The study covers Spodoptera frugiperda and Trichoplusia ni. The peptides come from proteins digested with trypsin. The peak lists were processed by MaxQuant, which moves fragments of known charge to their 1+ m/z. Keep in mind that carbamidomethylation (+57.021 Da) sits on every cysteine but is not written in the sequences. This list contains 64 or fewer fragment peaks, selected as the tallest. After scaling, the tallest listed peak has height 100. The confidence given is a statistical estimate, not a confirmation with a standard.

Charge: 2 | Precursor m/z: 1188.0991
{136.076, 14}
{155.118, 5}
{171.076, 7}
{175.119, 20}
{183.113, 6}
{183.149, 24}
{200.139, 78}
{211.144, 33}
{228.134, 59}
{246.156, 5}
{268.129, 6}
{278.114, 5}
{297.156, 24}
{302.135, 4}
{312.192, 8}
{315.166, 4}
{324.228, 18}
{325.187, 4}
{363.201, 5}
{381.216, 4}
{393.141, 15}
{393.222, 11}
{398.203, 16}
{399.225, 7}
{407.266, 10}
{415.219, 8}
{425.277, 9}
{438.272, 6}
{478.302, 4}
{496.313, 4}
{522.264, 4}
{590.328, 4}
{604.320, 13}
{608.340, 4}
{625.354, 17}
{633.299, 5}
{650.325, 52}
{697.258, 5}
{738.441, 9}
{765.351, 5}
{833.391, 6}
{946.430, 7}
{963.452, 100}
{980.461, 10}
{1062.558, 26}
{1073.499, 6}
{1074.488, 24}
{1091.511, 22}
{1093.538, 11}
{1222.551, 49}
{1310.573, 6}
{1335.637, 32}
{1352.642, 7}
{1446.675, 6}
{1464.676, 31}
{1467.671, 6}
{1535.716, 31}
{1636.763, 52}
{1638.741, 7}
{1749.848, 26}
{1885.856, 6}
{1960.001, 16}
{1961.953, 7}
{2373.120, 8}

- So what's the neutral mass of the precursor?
  M = (m/z − 1.00728) × 2 = 2374.184 Da.

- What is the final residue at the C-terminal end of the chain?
  Arginine (R)

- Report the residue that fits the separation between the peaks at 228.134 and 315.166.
  The separation is 87.032, consistent with serine (S) at residue mass 87.032.

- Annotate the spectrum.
  175.119 [y1 +R]; 246.156 [y2 +A]; 393.222 [y3 +F]; 522.264 [y4 +E]; 650.325 [y5 +Q]; 765.351 [y6 +D]; 963.452 [y8 +PT]; 1091.511 [y9 +Q]; 1222.551 [y10 +M]; 1335.637 [y11 +L]; 1464.676 [y12 +E]; 1535.716 [y13 +A]; 1636.763 [y14 +T]; 1749.848 [y15 +I]; 1960.001 [y17 +PI]; 228.134 [b2 +NI]; 315.166 [b3 +S]; 633.299 [y5-NH3]; 946.430 [y8-NH3]; 1073.499 [y9-H2O]; 1074.488 [y9-NH3]; 1446.675 [y12-H2O]; 297.156 [b3-H2O]; 398.203 [b4-H2O]; 608.340 [b6-H2O]; 200.139 [a2]; 183.149 [internal PI-CO]; 211.144 [internal PI]; 302.135 [internal TAE]; 312.192 [internal TPI]; 324.228 [internal PII]; 399.225 [internal ISTP]; 415.219 [internal ITAE]; 425.277 [internal TPII]; 496.313 [internal PIITA]; 625.354 [internal PIITAE]

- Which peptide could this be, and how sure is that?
  * NISTPIITAELMQPTDQEFAR 99%

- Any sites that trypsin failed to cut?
  Count: 0.

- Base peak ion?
  The peak at m/z 963.452 is y8: the last 8 residues (PTDQEFAR), charge 1+.

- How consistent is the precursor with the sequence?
  The calculated m/z equals 1188.0992; accordingly, the error equals -0.1 ppm.

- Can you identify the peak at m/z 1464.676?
  m/z 1464.676 is due to y12, that is, the last 12 residues (ELMQPTDQEFAR), charge 1+.